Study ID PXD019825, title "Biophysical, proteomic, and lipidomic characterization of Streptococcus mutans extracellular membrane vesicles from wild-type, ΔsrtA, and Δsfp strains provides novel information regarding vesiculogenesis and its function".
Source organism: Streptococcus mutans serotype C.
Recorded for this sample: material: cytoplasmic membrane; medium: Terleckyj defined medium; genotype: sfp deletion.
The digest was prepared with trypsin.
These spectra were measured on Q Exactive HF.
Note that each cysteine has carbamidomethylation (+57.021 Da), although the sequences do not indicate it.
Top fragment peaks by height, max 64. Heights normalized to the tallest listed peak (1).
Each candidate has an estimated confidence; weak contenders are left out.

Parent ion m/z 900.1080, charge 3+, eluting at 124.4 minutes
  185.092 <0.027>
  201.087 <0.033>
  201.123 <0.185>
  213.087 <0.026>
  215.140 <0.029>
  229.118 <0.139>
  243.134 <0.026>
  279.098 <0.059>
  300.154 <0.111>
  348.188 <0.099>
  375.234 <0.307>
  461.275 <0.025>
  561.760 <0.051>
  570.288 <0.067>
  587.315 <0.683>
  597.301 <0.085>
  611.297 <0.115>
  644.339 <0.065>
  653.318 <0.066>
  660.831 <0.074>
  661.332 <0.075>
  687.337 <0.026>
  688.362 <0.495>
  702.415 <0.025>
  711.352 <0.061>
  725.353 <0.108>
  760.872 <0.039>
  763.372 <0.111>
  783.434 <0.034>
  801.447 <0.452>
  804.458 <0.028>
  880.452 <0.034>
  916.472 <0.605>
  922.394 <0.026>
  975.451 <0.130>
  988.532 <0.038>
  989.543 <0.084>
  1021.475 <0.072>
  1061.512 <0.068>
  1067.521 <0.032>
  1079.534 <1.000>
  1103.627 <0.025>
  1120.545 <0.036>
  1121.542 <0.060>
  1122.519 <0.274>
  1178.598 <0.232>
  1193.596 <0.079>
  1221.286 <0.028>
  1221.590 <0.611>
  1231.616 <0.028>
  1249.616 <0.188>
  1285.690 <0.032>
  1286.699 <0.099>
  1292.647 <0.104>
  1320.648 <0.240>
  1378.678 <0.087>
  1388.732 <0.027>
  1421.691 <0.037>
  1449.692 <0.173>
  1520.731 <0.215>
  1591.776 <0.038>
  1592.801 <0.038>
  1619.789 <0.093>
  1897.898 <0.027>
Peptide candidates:
1) SIENYRPDFVVEAVYDLTPDSLR (confidence 90%)
Modified residues: none
Monoisotopic mass: 2697.3286 Da
Explained intensity: 85%
Backbone bonds with an ion: 14 of 22
Taxon: Streptococcus mutans
Precursor neutral mass: 2697.302 Da
Stretches of unproven order: S1-I2, E3-R6, P7-D8, P19-D20, S21-R23
Marked peaks: y9 (1079.534); y5 (587.315); b10 (1221.590); y8 (916.472); y6 (688.362); y7 (801.447); y3 (375.234); b9 (1122.519); b11 (1320.648); y10 (1178.598); b13 (1520.731); y21++ (1249.616); b2 (201.123); b12 (1449.692); int. VE (229.118); b8 (975.451); b10++ (611.297); int. VEA (300.154); b6 (763.372); b12++ (725.353); b14 (1619.789); y12 (1378.678); a10 (1193.596); b11++ isotope (661.332); b11++ (660.831); y9-H2O (1061.512); y5-NH3 (570.288); int. YD (279.098); b9++ (561.760); b13++ (760.872); y7-H2O (783.434); int. EA (201.087); int. LT (215.140); y11-H2O (1231.616); int. PD-CO (185.092); b16 (1897.898); int. PD (213.087); int. PDFVVE (687.337); int. IE (243.134)